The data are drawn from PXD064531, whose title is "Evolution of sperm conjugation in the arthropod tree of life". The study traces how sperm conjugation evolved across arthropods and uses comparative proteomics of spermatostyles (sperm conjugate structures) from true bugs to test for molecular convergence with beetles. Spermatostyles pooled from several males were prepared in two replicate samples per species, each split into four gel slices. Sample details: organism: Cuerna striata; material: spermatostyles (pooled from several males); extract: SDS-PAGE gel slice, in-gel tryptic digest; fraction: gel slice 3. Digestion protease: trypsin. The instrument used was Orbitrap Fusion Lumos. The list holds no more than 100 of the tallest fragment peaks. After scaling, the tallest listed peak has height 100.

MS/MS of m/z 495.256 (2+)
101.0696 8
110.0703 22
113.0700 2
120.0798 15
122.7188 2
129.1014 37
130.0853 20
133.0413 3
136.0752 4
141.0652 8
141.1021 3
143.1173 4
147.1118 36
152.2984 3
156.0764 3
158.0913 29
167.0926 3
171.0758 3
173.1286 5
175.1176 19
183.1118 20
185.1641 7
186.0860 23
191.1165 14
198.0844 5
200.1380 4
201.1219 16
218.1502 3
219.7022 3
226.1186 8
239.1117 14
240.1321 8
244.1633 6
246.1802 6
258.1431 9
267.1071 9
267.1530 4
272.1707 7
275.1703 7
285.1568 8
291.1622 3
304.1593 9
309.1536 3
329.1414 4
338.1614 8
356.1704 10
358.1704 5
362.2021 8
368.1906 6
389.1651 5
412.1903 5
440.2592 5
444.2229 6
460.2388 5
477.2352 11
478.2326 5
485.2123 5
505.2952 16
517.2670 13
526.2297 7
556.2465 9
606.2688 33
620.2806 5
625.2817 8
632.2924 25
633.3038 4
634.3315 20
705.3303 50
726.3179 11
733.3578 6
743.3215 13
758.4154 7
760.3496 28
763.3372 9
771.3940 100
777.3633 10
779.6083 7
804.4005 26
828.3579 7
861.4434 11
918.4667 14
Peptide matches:
- AFHEASTVK, probability 0.99
PTMs: none | Elemental formula: C44H68N12O14 | Cleavages seen: 7 of 8 | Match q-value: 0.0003 | Neutral mass: 988.497 Da | Stretches of unproven order: S6-T7
What each peak is:
771.3940 y7
129.1014 y1-H2O
147.1118 y1
110.0703 imm(H)
634.3315 y6
130.0853 y1-NH3
505.2952 y5
120.0798 imm(F)
918.4667 y8
191.1165 a2
726.3179 b7-H2O
356.1704 b3
556.2465 b5
338.1614 b3-H2O
246.1802 y2
485.2123 b4
389.1651 int. EAST
Likely also present: NAVVEDSQK, 2+, precursor 495.25. Ions: b2 186.0860, y2 275.1703, b3 285.1568, y3 362.2021, y5 606.2688, y7 804.4005